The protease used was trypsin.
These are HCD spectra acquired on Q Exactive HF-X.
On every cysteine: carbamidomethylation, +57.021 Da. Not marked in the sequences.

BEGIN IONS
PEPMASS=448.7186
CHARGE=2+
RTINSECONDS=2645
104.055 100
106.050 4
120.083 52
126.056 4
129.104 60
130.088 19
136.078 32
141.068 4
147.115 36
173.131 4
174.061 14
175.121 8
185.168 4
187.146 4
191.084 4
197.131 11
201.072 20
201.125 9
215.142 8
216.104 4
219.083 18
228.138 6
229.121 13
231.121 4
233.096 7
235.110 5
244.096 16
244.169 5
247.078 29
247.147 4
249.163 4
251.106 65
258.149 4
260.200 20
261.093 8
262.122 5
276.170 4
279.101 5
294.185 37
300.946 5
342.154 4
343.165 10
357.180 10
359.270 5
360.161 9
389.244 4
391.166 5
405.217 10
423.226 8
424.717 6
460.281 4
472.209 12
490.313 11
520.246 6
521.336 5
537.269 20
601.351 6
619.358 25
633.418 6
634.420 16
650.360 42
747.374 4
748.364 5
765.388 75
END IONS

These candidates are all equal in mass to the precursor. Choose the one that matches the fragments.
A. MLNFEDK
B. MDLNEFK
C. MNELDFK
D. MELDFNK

The peptide is MDLNEFK (B).

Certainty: 99%
Explained peaks:
104.055: M immonium
120.083: F immonium
129.104: y(1)-H2O
130.088: y(1)-NH3
147.115: y(1)
201.125: int DL-CO
219.083: a(2)
228.138: int LN
229.121: int DL
244.096: int NE
247.078: b(2)
294.185: y(2)
342.154: b(3)-H2O
343.165: int DLN
357.180: int LNE
360.161: b(3)
391.166: int NEF
405.217: y(3)-H2O
423.226: y(3)
472.209: int DLNE
520.246: y(4)-NH3
537.269: y(4)
650.360: y(5)
747.374: y(6)-H2O
748.364: y(6)-NH3
765.388: y(6)